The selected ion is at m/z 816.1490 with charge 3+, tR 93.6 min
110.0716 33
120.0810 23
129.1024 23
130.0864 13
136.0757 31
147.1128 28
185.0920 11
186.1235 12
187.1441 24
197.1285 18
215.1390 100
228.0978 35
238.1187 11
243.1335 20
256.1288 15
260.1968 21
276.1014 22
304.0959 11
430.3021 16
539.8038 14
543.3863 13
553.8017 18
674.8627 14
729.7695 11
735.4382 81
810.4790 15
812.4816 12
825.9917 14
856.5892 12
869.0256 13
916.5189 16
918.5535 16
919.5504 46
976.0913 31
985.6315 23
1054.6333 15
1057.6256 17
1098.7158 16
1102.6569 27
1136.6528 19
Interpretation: ELPSALK[Carbamidomethyl]SALSGHLETVILGLLK [70%] or ELPSALKSALSGH[Carbamidomethyl]LETVILGLLK [15%]
The doubt is over which residue is modified.
Protein: Annexin A2 (Anxa2, P07356)
Location: 82-104
Protein's organism: Mus musculus
Neutral mass: 2445.425 Da
What each peak is (first sequence): 110.0716 (immonium H); 129.1024 (y1-H2O); 130.0864 (y1-NH3); 147.1128 (y1); 185.0920 (internal-PS); 187.1441 (y3^2+); 215.1390 (a2); 238.1187 (internal-PSA-H2O); 243.1335 (b2); 256.1288 (internal-PSA); 260.1968 (y2); 430.3021 (y4); 543.3863 (y5); 674.8627 (b13^2+); 735.4382 (y21^3+); 810.4790 (parent-NH3^3+); 825.9917 (y16^2+); 856.5892 (y8); 918.5535 (y17^2+); 985.6315 (y9); 1098.7158 (y10); 1102.6569 (y21^2+)

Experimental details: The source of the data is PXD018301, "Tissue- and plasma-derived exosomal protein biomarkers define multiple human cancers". The study covers Homo sapiens and Mus musculus. Proteolytic enzyme: trypsin. Fragmentation by HCD.